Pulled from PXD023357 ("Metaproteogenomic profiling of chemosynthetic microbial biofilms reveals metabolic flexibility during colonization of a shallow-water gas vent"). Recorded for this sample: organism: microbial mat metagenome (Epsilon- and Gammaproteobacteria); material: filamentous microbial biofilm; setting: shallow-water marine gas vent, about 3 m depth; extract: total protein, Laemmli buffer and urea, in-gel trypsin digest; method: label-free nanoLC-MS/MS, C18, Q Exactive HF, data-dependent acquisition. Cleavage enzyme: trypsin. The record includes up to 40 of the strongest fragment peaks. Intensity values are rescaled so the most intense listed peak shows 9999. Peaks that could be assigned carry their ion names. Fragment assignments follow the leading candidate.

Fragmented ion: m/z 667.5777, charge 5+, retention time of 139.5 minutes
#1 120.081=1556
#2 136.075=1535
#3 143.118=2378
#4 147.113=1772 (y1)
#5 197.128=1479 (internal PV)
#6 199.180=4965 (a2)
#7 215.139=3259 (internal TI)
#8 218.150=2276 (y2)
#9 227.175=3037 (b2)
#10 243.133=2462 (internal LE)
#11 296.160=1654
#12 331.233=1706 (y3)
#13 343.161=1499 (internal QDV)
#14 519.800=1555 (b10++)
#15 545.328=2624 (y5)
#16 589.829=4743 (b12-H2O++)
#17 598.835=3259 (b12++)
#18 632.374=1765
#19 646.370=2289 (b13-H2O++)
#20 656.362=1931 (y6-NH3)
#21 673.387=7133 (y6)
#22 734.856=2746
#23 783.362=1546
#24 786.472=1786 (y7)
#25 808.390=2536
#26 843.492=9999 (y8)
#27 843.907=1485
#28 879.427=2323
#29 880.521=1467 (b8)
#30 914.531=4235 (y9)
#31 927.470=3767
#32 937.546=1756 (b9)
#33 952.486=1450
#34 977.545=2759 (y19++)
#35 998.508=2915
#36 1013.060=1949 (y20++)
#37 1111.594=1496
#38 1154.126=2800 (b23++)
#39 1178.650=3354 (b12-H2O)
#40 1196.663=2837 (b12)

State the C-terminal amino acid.
Lysine (K).

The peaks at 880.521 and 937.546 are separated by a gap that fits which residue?
Gap of 57.025 observed, consistent with residue mass 57.021 for glycine (G).

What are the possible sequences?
{"IILRPASEGTGTIAGGAM[Oxidation]RPVLELAGIQDVIAK": 0.99}

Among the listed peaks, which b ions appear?
b2, b8, b9, b10, b12 and b23.

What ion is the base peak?
m/z 843.492 is identified as y8, representing the last 8 residues (GIQDVIAK), charge 1+.